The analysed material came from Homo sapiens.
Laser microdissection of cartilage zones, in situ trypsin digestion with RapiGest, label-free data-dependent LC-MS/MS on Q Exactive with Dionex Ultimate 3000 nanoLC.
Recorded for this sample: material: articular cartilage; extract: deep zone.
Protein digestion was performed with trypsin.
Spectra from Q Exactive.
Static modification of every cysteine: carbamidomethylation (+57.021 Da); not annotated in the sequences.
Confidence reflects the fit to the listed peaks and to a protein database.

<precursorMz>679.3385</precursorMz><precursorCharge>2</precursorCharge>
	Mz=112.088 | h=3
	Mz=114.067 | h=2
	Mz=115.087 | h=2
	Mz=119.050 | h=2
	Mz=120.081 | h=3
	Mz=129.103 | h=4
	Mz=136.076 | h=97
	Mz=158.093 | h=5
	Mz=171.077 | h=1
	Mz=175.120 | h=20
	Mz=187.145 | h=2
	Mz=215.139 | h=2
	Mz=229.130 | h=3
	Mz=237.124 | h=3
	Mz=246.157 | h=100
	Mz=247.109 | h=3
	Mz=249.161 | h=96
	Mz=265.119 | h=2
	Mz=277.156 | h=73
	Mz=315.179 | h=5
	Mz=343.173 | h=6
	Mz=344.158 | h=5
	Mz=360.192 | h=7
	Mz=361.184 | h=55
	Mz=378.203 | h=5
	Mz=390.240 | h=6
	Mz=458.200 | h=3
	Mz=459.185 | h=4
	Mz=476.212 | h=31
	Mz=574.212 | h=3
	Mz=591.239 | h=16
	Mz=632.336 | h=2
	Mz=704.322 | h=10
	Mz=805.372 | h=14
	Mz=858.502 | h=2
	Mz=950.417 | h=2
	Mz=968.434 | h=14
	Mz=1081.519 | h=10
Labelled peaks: 175.120 = y1 +R, 246.157 = y2 +A, 361.184 = y3 +N[Deamidated], 476.212 = y4 +D, 591.239 = y5 +N[Deamidated], 704.322 = y6 +L, 805.372 = y7 +T, 968.434 = y8 +Y, 1081.519 = y9 +L, 277.156 = b2 +IY, 390.240 = b3 +L, 158.093 = y1-NH3, 229.130 = y2-NH3, 343.173 = y3-H2O, 344.158 = y3-NH3, 458.200 = y4-H2O, 459.185 = y4-NH3, 574.212 = y5-NH3, 950.417 = y8-H2O, 249.161 = a2, 187.145 = int(TL-CO), 215.139 = int(TL), 237.124 = int(YT-CO), 247.109 = int(YT-H2O), 265.119 = int(YT), 360.192 = int(LYT-H2O), 378.203 = int(LYT), 112.088 = imm(R-NH3), 136.076 = imm(Y)
First choice: IYLYTLN[Deamidated]DN[Deamidated]AR
Chance of being right: 99%
Other candidates: -
Mods: deamidation on N7 and deamidation on N9 | Chemical formula: C61H92N14O21 | Explained intensity: 96% | Backbone bonds with an ion: 9 of 10 | From protein: Fibronectin (FN1, P02751) | Residues: 1972-1982 | Taxon: Homo sapiens | Observed mass: 1356.662 Da